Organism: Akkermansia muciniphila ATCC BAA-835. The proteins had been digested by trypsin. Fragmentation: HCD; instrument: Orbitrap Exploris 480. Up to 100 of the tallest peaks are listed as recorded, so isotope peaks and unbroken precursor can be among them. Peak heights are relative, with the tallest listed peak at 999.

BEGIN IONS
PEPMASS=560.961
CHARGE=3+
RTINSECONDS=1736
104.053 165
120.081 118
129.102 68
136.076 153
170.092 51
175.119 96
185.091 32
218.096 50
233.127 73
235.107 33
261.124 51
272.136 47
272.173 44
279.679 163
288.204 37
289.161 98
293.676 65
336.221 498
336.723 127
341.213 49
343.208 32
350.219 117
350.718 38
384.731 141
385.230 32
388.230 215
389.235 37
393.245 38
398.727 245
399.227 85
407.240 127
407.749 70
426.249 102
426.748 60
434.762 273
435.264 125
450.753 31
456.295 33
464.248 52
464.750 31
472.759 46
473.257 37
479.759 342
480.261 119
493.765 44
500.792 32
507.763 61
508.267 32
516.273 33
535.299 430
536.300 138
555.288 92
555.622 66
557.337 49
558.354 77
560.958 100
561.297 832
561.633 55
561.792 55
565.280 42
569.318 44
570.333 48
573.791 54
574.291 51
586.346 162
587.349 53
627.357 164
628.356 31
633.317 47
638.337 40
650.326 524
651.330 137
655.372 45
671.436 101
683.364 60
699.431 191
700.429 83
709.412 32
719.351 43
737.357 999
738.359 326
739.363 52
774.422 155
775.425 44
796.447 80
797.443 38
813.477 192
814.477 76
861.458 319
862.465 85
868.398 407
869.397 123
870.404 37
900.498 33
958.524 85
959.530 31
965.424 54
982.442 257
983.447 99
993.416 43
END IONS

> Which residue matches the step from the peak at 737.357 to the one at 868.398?
The spacing of 131.041 matches methionine (M), whose residue mass is 131.040.

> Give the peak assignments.
175.119 is y1+, 289.161 is y2+, 388.230 is y3+, 535.299 is y4+, 650.326 is y5+, 737.357 is y6+, 868.398 is y7+, 982.442 is y8+, 586.346 is b5+, 293.676 is b5++, 699.431 is b6+, 350.219 is b6++, 813.477 is b7+, 407.240 is b7++, 472.759 is b8++, 516.273 is b9++, 573.791 is b10++, 272.136 is y2-NH3+, 719.351 is y6-H2O+, 965.424 is y8-NH3+, 569.318 is b5-NH3+, 341.213 is b6-H2O++, 796.447 is b7-NH3+, 398.727 is b7-NH3++, 464.248 is b8-NH3++, 507.763 is b9-NH3++, 565.280 is b10-NH3++, 558.354 is a5+, 671.436 is a6+, 555.288 is prec-NH3+++, 560.958 is prec+++, 104.053 is imm M, 120.081 is imm F, 350.718 is b6++ 13C, 389.235 is y3+ 13C, 399.227 is b7-NH3++ 13C, 464.750 is b8-NH3++ 13C, 473.257 is b8++ 13C, 508.267 is b9-NH3++ 13C, 536.300 is y4+ 13C, 555.622 is prec-NH3+++ 13C, 574.291 is b10++ 13C, 587.349 is b5+ 13C, 651.330 is y5+ 13C, 700.429 is b6+ 13C, 738.359 is y6+ 13C, 739.363 is y6+ 13C2, 814.477 is b7+ 13C, 869.397 is y7+ 13C, 870.404 is y7+ 13C2, 983.447 is y8+ 13C

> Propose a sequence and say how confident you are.
* KRGPFLNMSDFVNR 99%
Likely co-fragmented peptide: YPSFGNLAPR (2+), giving 261.124 is b2+, 272.173 is y2+, 343.208 is y3+, 456.295 is y4+, 570.333 is y5+, 627.357 is y6+, 774.422 is y7+, 861.458 is y8+